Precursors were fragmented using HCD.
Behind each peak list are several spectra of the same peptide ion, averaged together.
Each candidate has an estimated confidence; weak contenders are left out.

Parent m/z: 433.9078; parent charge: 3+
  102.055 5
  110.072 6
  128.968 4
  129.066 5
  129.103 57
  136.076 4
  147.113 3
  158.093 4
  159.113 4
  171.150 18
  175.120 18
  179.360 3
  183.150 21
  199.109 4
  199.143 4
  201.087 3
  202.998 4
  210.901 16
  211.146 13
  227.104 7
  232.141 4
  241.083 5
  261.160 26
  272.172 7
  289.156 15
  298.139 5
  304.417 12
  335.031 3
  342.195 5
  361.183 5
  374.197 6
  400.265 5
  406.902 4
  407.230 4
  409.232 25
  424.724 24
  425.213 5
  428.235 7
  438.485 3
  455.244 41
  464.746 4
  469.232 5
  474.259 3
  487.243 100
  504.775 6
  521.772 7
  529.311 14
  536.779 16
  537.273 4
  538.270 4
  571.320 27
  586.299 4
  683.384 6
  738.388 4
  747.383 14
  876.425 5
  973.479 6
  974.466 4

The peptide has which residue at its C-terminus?
Arginine, i.e. R.

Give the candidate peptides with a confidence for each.
KVVPEAM(+15.99)EKPR [0.99]

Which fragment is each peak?
175.120 y1, 272.172 y2, 400.265 y3, 529.311 y4, 747.383 y6, 374.197 y6^2+, 876.425 y7, 973.479 y8, 487.243 y8^2+, 536.779 y9^2+, 158.093 y1-NH3, 683.384 y6-CH4SO, 342.195 y6-CH4SO^2+, 455.244 y8-CH4SO^2+, 504.775 y9-CH4SO^2+, 211.146 b2-NH3, 428.235 parent-NH3^3+, 298.139 internal PEA, 102.055 immonium E, 537.273 y9^2+ isotope, 974.466 y8 isotope